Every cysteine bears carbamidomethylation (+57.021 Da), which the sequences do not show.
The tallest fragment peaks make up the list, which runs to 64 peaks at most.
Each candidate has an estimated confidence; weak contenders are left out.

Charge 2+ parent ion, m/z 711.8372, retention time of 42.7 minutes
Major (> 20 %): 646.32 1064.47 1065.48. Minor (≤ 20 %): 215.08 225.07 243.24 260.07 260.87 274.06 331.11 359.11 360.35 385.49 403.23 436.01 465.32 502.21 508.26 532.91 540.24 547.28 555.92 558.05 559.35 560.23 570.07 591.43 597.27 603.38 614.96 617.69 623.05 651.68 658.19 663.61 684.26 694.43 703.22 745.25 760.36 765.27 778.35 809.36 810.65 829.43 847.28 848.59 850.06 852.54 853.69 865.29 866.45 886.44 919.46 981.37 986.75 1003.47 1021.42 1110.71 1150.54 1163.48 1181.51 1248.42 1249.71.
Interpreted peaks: y2 (274.06); y5 (591.43); y7 (765.27); y10 (1064.47); y10 2+ (532.91); y12 2+ (617.69); b3 (260.07); b4 (359.11); b7 (658.19); b8 (745.25); b13 (1248.42); y3 or a4 (331.11); y10 M+1 (1065.48)
Putative peptide: GMAVPDSSSPYGVR
Est. probability: 99%
Modifications: none; Molecular formula: C60H95N17O21S; Calculated monoisotopic mass: 1421.6609 Da; Matched intensity: 46%; Bonds covered: 8 of 13; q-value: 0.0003; Observed mass: 1421.660 Da

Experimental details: enzyme=trypsin. Note that fragmentation was by CID. Low-resolution MS/MS; allow 0.5 m/z on fragment masses.